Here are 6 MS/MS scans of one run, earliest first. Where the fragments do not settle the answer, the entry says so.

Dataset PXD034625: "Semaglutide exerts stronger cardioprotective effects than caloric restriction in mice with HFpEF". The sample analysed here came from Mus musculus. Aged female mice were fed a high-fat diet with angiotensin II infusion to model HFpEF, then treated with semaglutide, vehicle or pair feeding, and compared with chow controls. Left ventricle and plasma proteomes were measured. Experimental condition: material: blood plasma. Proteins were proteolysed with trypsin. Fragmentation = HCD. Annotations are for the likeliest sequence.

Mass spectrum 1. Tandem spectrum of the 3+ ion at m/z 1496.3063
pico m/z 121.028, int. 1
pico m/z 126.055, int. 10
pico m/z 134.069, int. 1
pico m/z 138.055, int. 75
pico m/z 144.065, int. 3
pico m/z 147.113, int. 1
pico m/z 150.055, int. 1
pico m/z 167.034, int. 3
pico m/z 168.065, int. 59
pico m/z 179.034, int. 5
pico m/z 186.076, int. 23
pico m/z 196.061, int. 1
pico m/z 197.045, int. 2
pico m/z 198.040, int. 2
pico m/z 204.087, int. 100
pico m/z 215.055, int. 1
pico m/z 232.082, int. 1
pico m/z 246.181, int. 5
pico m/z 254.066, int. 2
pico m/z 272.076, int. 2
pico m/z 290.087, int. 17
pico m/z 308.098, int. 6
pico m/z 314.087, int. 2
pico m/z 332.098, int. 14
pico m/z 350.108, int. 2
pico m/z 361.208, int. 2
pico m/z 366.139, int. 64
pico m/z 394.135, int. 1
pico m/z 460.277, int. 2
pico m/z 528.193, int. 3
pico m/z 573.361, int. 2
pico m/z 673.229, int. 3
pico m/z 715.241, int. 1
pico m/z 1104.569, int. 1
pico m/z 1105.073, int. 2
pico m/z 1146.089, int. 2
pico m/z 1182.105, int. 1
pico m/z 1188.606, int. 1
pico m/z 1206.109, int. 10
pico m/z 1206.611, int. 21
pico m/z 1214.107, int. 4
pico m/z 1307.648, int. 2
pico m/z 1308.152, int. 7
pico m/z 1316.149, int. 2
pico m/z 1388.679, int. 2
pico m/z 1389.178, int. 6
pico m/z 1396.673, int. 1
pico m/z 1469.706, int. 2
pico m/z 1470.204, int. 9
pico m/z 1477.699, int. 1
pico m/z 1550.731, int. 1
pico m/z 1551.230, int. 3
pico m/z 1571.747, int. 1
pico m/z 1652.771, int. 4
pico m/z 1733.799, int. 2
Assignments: 138.06 [HexNAc fragment oxonium], 144.07 [HexNAc fragment oxonium], 147.11 [y(1)], 168.07 [HexNAc-2H2O oxonium], 186.08 [HexNAc-H2O oxonium], 204.09 [HexNAc oxonium], 246.18 [y(2)], 290.09 [NeuGc-H2O oxonium], 308.10 [NeuGc oxonium], 361.21 [y(3)], 366.14 [HexHexNAc oxonium], 460.28 [y(4)], 528.19 [Hex2HexNAc oxonium], 573.36 [y(5)], 1104.57 [Y0^2], 1105.07 [Y0^2 13C], 1206.11 [Y1^2], 1206.61 [Y1^2 13C], 1307.65 [Y2^2], 1308.15 [Y2^2 13C], 1388.68 [Y3^2], 1389.18 [Y3^2 13C], 1469.71 [Y4^2], 1470.20 [Y4^2 13C], 1550.73 [Y5^2], 1551.23 [Y5^2 13C]
Proposed peptide: IN(HexNAc5Hex4NeuGc2)VSYTGERPSSNMVIVDVK with an M+1 precursor
Reliability: 0.90
Next best: nothing close

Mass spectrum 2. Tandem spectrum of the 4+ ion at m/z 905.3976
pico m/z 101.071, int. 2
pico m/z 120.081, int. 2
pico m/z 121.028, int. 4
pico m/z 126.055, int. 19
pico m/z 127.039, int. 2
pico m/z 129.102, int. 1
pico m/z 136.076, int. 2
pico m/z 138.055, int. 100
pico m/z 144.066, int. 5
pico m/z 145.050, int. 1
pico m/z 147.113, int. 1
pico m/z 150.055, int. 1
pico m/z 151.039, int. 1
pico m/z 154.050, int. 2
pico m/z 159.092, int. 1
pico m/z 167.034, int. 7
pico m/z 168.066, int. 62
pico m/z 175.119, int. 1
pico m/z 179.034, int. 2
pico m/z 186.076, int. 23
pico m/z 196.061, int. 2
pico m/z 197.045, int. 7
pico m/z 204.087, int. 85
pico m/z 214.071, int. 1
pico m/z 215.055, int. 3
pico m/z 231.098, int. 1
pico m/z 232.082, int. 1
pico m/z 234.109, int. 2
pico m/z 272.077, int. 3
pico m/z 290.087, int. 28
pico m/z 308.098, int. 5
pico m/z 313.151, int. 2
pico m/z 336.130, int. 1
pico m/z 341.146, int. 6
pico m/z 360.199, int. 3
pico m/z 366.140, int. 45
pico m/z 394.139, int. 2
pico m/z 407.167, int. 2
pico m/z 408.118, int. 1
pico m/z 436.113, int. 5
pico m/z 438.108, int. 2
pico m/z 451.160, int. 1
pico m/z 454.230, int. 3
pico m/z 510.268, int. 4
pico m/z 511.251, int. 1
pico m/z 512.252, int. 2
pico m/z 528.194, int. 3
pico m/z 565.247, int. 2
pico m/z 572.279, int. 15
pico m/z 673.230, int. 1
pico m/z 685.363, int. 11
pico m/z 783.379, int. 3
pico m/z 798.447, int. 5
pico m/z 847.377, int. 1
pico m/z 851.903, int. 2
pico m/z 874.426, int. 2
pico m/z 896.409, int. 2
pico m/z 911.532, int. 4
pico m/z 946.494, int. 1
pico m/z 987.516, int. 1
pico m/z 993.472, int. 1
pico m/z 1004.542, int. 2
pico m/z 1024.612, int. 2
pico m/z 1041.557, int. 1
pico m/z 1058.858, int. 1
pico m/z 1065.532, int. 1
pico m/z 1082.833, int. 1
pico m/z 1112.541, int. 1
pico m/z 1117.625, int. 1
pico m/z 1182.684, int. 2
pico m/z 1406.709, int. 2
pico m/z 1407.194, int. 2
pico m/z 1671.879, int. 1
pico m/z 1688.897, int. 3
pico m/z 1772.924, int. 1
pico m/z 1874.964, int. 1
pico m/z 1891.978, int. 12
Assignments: 101.07 [imm(Q)], 136.08 [imm(Y)], 138.06 [HexNAc fragment oxonium], 144.07 [HexNAc fragment oxonium], 168.07 [HexNAc-2H2O oxonium], 175.12 [y(1)], 186.08 [HexNAc-H2O oxonium], 204.09 [HexNAc oxonium], 290.09 [NeuGc-H2O oxonium], 308.10 [NeuGc oxonium], 341.15 [PDQ internal], 360.20 [y(3)], 366.14 [HexHexNAc oxonium], 454.23 [LPDQ internal], 528.19 [Hex2HexNAc oxonium], 572.28 [y(5)], 685.36 [y(6)], 798.45 [y(7)], 874.43 [b(9)-17], 911.53 [y(8)], 946.49 [Y1^2], 987.52 [b(10)-17], 1004.54 [b(10)], 1024.61 [y(9)], 1117.63 [b(11)], 1182.68 [y(11)], 1688.90 [Y0], 1891.98 [Y1]
Proposed peptide: YTGN(HexNAc4Hex5NeuGc1)ASALLILPDQGR
Reliability: 0.90
Next best: nothing close

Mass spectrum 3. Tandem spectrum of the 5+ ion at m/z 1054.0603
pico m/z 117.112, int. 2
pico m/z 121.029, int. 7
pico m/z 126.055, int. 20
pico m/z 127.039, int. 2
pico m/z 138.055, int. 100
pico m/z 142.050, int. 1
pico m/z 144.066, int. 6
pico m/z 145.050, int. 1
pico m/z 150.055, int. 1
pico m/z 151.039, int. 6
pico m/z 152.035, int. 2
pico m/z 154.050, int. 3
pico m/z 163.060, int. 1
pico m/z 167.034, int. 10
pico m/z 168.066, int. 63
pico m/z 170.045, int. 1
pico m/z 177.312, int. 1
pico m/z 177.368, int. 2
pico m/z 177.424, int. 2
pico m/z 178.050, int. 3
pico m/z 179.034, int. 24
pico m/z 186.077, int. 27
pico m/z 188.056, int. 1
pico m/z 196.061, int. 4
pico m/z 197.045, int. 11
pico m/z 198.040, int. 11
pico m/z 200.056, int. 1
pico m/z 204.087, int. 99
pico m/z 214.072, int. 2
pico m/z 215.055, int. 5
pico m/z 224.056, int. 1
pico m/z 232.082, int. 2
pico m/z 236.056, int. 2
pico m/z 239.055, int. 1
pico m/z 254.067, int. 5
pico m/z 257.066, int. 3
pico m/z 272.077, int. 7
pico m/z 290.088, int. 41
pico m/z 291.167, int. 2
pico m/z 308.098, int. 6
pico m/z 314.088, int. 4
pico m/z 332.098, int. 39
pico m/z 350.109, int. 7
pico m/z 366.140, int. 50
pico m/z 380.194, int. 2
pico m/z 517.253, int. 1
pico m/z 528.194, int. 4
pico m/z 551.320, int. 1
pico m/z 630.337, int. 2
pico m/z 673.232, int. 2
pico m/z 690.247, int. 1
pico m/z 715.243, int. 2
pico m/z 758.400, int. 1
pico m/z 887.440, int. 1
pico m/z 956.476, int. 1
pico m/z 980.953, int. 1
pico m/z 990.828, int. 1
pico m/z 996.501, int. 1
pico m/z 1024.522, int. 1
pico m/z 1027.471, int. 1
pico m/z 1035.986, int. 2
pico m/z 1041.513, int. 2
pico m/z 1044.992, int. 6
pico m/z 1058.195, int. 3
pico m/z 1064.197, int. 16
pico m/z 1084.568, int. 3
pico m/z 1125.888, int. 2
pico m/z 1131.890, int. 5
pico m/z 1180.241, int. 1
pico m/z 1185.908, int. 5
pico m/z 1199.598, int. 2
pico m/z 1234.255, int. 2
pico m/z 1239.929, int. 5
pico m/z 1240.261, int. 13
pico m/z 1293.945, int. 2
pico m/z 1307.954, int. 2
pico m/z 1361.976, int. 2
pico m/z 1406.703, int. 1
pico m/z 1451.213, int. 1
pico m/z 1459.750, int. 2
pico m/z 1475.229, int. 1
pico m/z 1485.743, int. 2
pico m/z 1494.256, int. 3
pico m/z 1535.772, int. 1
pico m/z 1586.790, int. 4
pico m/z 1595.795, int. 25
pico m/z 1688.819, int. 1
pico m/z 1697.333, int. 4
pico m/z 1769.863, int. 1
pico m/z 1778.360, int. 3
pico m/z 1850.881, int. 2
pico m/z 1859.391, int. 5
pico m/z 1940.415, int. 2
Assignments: 138.06 [HexNAc fragment oxonium], 144.07 [HexNAc fragment oxonium], 168.07 [HexNAc-2H2O oxonium], 186.08 [HexNAc-H2O oxonium], 204.09 [HexNAc oxonium], 290.09 [NeuGc-H2O oxonium], 291.17 [y(3)], 308.10 [NeuGc oxonium], 366.14 [HexHexNAc oxonium], 380.19 [b(3)], 517.25 [b(4)], 528.19 [Hex2HexNAc oxonium], 551.32 [y(5)], 630.34 [b(5)], 758.40 [b(6)], 887.44 [b(7)], 956.48 [y(8)], 996.50 [Y0^3], 1064.20 [Y1^3], 1084.57 [y(9)], 1131.89 [Y2^3], 1185.91 [Y3^3], 1199.60 [y(10)], 1239.93 [Y4^3], 1240.26 [Y4^3 13C], 1293.95 [Y5^3], 1459.75 [y(12)], 1494.26 [Y0^2], 1595.80 [Y1^2], 1697.33 [Y2^2], 1778.36 [Y3^2], 1859.39 [Y4^2], 1940.42 [Y5^2]
Proposed peptide: ELHHLQEQN(HexNAc5Hex4NeuGc2)VSNVFLDKEEFFIGSK with an M+1 precursor
Reliability: 0.90
Next best: nothing close

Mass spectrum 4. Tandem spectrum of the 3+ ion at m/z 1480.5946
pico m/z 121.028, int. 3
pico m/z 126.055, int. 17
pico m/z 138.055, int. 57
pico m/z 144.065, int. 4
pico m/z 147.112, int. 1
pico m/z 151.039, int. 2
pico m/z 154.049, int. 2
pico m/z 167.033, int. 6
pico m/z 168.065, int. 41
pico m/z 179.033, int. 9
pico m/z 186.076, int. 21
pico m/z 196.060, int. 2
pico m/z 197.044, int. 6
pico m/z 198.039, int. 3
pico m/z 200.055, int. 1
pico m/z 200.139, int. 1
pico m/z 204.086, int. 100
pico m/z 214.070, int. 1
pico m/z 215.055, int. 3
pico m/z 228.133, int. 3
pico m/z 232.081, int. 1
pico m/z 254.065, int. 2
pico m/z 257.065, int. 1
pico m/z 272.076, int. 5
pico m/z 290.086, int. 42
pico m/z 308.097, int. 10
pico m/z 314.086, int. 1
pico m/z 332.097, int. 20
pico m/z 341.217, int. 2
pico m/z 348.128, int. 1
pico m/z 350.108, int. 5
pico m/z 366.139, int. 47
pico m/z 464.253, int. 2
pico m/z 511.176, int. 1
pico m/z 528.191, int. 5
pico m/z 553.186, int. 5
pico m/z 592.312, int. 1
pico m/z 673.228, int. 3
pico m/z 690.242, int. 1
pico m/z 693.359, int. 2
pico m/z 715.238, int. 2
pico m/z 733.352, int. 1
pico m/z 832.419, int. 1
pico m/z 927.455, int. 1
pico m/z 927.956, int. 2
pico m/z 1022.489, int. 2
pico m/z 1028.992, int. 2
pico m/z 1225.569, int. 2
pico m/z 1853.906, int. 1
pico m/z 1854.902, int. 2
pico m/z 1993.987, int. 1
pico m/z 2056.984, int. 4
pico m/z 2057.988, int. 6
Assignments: 138.06 [HexNAc fragment oxonium], 144.07 [HexNAc fragment oxonium], 147.11 [y(1)], 168.07 [HexNAc-2H2O oxonium], 186.08 [HexNAc-H2O oxonium], 200.14 [a(2)], 204.09 [HexNAc oxonium], 228.13 [b(2)], 290.09 [NeuGc-H2O oxonium], 308.10 [NeuGc oxonium], 341.22 [b(3)], 366.14 [HexHexNAc oxonium], 464.25 [y(4)], 528.19 [Hex2HexNAc oxonium], 592.31 [y(5)], 693.36 [y(6)], 733.35 [b(6)], 832.42 [b(7)], 927.46 [Y0^2], 927.96 [Y0^2 13C], 1022.49 [y(9)], 1028.99 [Y1^2], 1853.91 [Y0], 1854.90 [Y0 13C], 2056.98 [Y1], 2057.99 [Y1 13C]
Proposed peptide: NLINDYVSNQTQGM(ox)IK, glycosylated (about 2586 Da of glycan, composition uncertain)
Reliability: 0.90
Next best: nothing close

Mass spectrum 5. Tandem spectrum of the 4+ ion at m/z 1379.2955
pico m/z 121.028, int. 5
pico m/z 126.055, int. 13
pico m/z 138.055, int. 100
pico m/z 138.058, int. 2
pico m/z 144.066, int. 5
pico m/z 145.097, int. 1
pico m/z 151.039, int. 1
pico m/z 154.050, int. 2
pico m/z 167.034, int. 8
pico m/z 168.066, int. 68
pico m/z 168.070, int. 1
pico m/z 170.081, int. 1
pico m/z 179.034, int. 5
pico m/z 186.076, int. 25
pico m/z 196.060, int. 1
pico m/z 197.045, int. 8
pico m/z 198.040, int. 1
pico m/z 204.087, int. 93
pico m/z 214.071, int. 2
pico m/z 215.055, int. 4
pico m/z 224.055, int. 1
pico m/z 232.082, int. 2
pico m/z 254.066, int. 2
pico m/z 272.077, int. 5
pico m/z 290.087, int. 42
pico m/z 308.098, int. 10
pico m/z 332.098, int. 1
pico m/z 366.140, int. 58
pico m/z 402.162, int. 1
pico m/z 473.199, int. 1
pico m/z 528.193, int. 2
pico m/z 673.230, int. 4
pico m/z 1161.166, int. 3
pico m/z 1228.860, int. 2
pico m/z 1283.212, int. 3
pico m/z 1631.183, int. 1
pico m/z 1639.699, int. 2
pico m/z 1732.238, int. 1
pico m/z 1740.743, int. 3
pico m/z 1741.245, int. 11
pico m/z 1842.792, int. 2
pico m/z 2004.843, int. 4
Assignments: none made
Proposed peptide: unknown

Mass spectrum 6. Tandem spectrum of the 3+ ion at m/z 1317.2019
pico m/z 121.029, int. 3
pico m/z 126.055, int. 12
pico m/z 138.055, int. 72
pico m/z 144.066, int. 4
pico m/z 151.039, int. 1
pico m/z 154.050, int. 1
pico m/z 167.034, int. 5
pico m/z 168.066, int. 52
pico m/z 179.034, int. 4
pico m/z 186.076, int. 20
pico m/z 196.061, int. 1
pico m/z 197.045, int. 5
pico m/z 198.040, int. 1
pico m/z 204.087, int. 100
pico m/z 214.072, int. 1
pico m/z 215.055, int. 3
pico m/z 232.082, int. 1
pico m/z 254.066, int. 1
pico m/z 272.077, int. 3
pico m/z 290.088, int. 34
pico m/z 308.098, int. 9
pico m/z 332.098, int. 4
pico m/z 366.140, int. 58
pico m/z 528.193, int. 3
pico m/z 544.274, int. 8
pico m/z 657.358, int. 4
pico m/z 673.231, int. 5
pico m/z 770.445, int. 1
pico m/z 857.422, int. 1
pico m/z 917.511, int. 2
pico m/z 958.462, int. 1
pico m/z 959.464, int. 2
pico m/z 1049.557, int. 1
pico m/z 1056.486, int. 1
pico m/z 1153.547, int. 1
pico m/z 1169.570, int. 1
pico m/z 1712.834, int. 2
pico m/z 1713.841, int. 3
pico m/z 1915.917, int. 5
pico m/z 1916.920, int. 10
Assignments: 138.06 [HexNAc fragment oxonium], 144.07 [HexNAc fragment oxonium], 168.07 [HexNAc-2H2O oxonium], 186.08 [HexNAc-H2O oxonium], 204.09 [HexNAc oxonium], 290.09 [NeuGc-H2O oxonium], 308.10 [NeuGc oxonium], 366.14 [HexHexNAc oxonium], 528.19 [Hex2HexNAc oxonium], 544.27 [y(5)], 657.36 [y(6)], 770.45 [y(7)], 917.51 [y(8)], 958.46 [Y1^2], 1056.49 [b(10)], 1169.57 [b(11)], 1712.83 [Y0], 1713.84 [Y0 13C], 1915.92 [Y1], 1916.92 [Y1 13C]
Proposed peptide: YTGN(HexNAc4Hex5NeuGc2)ASAMFILPDQGK
Reliability: 0.90
Next best: nothing close